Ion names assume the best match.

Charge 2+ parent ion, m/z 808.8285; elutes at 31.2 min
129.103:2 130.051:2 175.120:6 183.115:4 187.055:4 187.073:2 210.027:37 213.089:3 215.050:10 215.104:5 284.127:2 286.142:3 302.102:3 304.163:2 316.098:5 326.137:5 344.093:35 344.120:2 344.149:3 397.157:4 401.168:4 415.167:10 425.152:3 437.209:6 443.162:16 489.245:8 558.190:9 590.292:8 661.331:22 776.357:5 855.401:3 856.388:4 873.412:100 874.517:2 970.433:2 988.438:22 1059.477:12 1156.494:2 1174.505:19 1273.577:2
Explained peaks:
* 175.120 = y1
* 304.163 = y2
* 489.245 = y4
* 590.292 = y5
* 661.331 = y6
* 776.357 = y7
* 873.412 = y8
* 437.209 = y8^2+
* 988.438 = y9
* 1059.477 = y10
* 1174.505 = y11
* 1273.577 = y12
* 215.050 = b2
* 344.093 = b3
* 443.162 = b4
* 558.190 = b5
* 855.401 = y8-18
* 856.388 = y8-17
* 970.433 = y9-18
* 1156.494 = y11-18
* 425.152 = b4-18
* 187.055 = a2
* 316.098 = a3
* 415.167 = a4
* 187.073 = int DA
* 213.089 = int DP
* 215.104 = int VD
* 284.127 = int ADP
* 286.142 = int VDA
* 302.102 = int DAD
* 326.137 = int EVD-18
* 344.149 = int EVD
* 401.168 = int VDAD
Proposed peptides:
1. C[Pyro-carbamidomethyl]AEVDADPDATGQER [75%]
Observed mass: 1615.642 Da

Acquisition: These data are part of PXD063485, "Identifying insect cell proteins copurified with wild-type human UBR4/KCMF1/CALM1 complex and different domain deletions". Sample from Trichoplusia ni. Digestion: trypsin. The instrument was Orbitrap Exploris 480, and the fragmentation method was HCD.